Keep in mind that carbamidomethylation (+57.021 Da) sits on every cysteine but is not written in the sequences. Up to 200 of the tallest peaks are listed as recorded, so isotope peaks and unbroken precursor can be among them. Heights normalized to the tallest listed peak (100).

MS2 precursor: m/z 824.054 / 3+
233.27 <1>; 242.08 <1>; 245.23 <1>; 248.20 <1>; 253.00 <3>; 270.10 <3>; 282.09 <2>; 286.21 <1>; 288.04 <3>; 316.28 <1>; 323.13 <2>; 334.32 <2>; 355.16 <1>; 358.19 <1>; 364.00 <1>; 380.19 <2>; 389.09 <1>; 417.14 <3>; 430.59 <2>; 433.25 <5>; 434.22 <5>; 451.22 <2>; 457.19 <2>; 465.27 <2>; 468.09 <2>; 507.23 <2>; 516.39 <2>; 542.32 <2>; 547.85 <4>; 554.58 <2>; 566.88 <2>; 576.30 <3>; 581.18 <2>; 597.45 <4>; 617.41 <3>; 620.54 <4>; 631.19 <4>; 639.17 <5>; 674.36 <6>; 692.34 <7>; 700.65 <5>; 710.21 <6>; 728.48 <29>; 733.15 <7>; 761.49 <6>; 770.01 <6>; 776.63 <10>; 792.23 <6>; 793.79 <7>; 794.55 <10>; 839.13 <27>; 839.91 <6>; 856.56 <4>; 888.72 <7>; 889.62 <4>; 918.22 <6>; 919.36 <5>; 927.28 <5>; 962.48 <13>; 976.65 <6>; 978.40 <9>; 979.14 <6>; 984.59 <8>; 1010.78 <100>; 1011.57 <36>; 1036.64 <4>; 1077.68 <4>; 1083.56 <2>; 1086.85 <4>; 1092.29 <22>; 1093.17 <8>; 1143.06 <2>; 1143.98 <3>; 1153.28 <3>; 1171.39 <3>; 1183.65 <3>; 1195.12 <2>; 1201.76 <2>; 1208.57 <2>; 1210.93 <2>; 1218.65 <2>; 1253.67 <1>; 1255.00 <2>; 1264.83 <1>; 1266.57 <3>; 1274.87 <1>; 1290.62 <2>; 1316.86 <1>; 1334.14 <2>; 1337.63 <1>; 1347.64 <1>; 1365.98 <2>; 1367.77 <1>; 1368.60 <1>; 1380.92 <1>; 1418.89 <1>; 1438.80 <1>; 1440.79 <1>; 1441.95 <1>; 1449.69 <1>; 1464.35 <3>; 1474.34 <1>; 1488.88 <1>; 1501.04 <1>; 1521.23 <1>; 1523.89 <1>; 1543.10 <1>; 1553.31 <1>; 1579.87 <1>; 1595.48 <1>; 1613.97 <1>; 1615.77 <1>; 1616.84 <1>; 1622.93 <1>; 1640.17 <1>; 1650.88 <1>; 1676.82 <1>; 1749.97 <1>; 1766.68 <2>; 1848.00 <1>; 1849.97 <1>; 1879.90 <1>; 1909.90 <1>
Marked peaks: 1010.78 y18++, 728.48 y19+++, 839.13 y15++, 1092.29 y19++, 794.55 b6+, 978.40 a8+, 984.59 y9+, 733.15 y13++, 888.72 y16++, 927.28 y8+, 433.25 b3-H2O+, 288.04 b2+, 270.10 b2-H2O+, 417.14 y3+
Best match: WTYPFVPDVM[+15.9949]FSGNSATHLER
Reliability: almost certain
Runners-up: n/a
Modified residues: oxidation on M10; Monoisotopic mass: 2469.1423 Da; Measured neutral mass: 2469.140 Da; Residues the ladder does not order: W1-T2, P4-F5, P7-D8, V9-S12, N14-H18, L19-R21

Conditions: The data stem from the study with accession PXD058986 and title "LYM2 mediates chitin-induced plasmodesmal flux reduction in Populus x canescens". This sample is of Populus tremula x Populus alba origin. Sample details: strain: INRA 717-1B4; material: leaf; extract: chitin bead affinity pull-down, SDS-PAGE gel slice in-gel tryptic digest. The digest was prepared with trypsin. Data were collected on LTQ Orbitrap Velos. The fragment scans are low resolution (about ±0.5 m/z).